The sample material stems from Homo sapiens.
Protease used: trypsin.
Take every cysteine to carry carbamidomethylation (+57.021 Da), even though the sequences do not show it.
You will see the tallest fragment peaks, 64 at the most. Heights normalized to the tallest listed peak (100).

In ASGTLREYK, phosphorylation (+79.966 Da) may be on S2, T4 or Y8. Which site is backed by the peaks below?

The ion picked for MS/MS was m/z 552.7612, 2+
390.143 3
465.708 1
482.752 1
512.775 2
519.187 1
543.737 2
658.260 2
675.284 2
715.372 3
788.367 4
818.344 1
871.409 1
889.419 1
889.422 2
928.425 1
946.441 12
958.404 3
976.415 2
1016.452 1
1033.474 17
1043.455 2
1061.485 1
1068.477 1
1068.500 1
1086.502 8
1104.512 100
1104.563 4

The modification lies on Y8, hence ASGTLREY(ph)K. Y8 accounts for y2 at 390.143, b7 at 715.372 and y5 at 788.367, which T4 cannot do. There is a fit between y2 at 390.143, y5 at 788.367 and y7 at 946.441 and Y8, and none between y2 at 390.143, y5 at 788.367 and y7 at 946.441 and S2.

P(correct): 0.99
Peak annotations:
390.143 y2
519.187 y3
675.284 y4
788.367 y5
889.419 y6
946.441 y7
1033.474 y8
715.372 b7
958.404 b8
658.260 y4-NH3
871.409 y6-H2O
928.425 y7-H2O
1016.452 y8-NH3
1104.512 prec